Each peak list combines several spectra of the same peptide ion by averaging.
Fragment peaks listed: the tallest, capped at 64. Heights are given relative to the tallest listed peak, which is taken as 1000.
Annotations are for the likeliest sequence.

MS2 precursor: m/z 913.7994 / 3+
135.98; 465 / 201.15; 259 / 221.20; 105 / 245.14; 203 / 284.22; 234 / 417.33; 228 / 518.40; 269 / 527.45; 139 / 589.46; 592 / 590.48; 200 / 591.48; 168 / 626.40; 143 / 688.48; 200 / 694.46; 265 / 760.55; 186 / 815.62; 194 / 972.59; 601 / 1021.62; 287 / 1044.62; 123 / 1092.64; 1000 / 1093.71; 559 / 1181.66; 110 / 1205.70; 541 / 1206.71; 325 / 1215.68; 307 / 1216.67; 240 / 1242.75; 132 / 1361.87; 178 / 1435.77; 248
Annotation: 417.33 = y5; 518.40 = y6; 589.46 = y7; 688.48 = y8; 1215.68 = y13; 1435.77 = y15; 201.15 = b2; 694.46 = b7; 1021.62 = b10; 1092.64 = b11; 1205.70 = b12; 1361.87 = b14; 815.62 = y17-18(2+); 1181.66 = b24-18(2+); 135.98 = imm. Y; 590.48 = y7 M+1; 1093.71 = b11 M+1; 1206.71 = b12 M+1; 1216.67 = y13 M+1
Hits:
1. TVADAVHVLDAIVGYDEPDAVATGAAAK - strong
Elemental formula: C120H191N31O42
Calculated mass: 2738.3763 Da
Explained intensity: 76%
Bond coverage: 12 of 27

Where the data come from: The sample was sourced from Zea mays. Fragmented using HCD. MS2 resolution: low (0.5 m/z tolerance).